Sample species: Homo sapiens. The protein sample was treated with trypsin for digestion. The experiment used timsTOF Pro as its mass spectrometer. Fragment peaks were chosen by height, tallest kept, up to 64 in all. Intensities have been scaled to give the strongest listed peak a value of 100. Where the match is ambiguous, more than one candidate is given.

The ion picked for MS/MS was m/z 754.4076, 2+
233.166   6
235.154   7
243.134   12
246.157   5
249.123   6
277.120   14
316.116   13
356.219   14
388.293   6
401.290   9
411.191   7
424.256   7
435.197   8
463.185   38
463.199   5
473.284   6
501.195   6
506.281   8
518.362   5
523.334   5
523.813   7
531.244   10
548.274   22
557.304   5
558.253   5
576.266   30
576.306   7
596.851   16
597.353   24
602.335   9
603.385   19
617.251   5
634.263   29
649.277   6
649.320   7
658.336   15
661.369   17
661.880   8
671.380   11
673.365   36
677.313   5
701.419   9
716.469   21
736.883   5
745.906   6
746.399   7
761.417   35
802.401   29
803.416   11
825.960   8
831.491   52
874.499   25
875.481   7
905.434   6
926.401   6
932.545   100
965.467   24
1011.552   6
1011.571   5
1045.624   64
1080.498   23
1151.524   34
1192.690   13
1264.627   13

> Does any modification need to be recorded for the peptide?
None.

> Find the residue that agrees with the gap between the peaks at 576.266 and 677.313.
The step is 101.047; threonine (T) has residue mass 101.048 and matches it.

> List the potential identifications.
GEEFLTDLSQLKK
Certainty: 0.99
Other possibilities: n/a

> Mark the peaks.
m/z 249.123: internal-EF-28
m/z 277.120: internal-EF
m/z 316.116: b3
m/z 388.293: y3
m/z 463.185: b4
m/z 548.274: a5
m/z 558.253: b5-18
m/z 576.266: b5
m/z 596.851: y10^2
m/z 597.353: y10^2 isotope
m/z 603.385: y5
m/z 649.320: a6
m/z 661.369: y11^2
m/z 677.313: b6
m/z 716.469: y6
m/z 831.491: y7
m/z 905.434: b8
m/z 932.545: y8
m/z 1045.624: y9
m/z 1192.690: y10

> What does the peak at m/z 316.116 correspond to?
m/z 316.116 corresponds to b3, i.e. the first 3 residues (GEE), charge 1+.

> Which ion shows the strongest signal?
m/z 932.545 represents y8, namely the last 8 residues (TDLSQLKK), charge 1+.

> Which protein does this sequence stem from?
Glycogen phosphorylase, brain form (PYGB, P11216), residues 509 to 521.